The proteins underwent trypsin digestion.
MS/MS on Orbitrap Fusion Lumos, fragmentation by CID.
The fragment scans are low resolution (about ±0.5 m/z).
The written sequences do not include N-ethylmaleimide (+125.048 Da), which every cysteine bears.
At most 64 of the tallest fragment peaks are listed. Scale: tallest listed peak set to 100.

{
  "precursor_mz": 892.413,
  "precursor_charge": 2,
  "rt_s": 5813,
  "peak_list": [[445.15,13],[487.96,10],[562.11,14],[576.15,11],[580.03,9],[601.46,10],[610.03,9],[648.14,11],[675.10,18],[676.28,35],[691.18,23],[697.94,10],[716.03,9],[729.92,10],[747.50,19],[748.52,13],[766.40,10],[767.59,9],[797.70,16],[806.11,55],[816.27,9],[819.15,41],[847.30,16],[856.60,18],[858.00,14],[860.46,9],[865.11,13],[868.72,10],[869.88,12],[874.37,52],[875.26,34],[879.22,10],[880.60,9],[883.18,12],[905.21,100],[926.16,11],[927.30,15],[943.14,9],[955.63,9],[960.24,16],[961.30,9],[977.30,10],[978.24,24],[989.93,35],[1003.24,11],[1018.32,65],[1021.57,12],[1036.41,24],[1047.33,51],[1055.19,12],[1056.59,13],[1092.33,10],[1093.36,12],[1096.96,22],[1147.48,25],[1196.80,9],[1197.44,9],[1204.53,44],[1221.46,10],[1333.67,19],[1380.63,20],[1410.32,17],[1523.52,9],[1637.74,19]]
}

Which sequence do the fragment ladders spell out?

The 2+ precursor ion, m/z 892.413, has neutral mass 1782.811 Da.

y ions: C-terminus first, starting mass water plus a proton (19.018):
y ion 445.15: +426.13 = residues left unassigned
y ion 576.15: +131.00 = M
y ion 691.18: +115.03 = D
y ion 806.11: +114.93 = D
y ion 905.21: +99.10 = V
y ion 1018.32: +113.11 = L/I
y ion 1204.53: +186.21 = W
y ion 1333.67: +129.14 = E
Whole peptide (MH+) minus the last y ion: 450.15 = residues left unassigned

Start at 1.007 (a proton) and follow the b series from the N-terminus:
b ion 580.03: +579.02 = residues left unassigned
b ion 879.22: +299.19 = a gap consistent with A + C(+125.05), or L/I + W
b ion 978.24: +99.02 = V
b ion 1093.36: +115.12 = D
b ion 1410.32: +316.96 = a gap consistent with M + W
b ion 1523.52: +113.20 = L/I
Difference between MH+ less water and the last b ion: 242.29 = a gap consistent with E + L/I, or K/Q + N

From b 1410.32, y 445.15 and the neutral mass: 70.64 = A

Putting the steps together: <gap 450.15>EWLVDDMAL<gap 242.29>. This is not a full sequence. Each L may be isoleucine.

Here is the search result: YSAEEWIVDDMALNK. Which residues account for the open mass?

- YSAE: calculated 450.175, observed 450.15
- NK: calculated 242.138, observed 242.29
Total: 1782.813 Da calculated, 1782.811 Da from the precursor.

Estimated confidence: 99%
Assignments:
445.15 → y4
576.15 → y5
691.18 → y6
806.11 → y7
905.21 → y8
1018.32 → y9
1204.53 → y10
1333.67 → y11
580.03 → b5
879.22 → b7
978.24 → b8
1093.36 → b9
1410.32 → b12
1523.52 → b13
562.11 → b5-H2O
960.24 → b8-H2O
883.18 → p-H2O++
961.30 → b8-H2O iso1